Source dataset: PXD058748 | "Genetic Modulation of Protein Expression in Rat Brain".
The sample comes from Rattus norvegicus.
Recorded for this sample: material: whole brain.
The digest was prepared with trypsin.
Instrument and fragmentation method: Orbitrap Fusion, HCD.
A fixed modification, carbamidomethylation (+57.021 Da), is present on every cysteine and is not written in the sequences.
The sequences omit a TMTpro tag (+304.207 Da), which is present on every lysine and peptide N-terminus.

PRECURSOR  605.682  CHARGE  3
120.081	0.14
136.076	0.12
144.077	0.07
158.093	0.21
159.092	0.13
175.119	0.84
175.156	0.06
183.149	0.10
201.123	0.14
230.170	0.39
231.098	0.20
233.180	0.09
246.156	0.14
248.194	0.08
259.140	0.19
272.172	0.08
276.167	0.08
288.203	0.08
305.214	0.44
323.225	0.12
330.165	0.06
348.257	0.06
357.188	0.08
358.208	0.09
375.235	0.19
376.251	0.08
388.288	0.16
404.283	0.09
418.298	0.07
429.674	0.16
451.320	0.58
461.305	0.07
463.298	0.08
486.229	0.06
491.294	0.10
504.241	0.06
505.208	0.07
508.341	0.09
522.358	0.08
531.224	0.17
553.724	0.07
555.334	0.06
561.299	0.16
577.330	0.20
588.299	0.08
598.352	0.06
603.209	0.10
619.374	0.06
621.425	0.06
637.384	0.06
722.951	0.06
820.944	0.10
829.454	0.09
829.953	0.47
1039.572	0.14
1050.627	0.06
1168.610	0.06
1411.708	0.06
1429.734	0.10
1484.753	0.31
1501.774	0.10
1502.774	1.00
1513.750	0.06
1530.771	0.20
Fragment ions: 175.119 [y_1] | 276.167 [y_2] | 577.330 [y_5] | 598.352 [y_8++] | 491.294 [b_1] | 555.334 [b_4++] | 158.093 [y_1-NH3] | 259.140 [y_2-NH3] | 463.298 [a_1] | 159.092 [imm(W)] | 305.214 [tag ion]
Sequences that fit: {"WEGKESTITR": "99%"}
Mods: only the fixed ones
Calculated monoisotopic mass: 1814.0183 Da
Explained intensity: 24%
Cleavages seen: 6 of 9
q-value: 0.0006
Species: Rattus norvegicus
Measured neutral mass: 1814.024 Da
Residues whose order the peaks leave open: G3-K4, S6-I8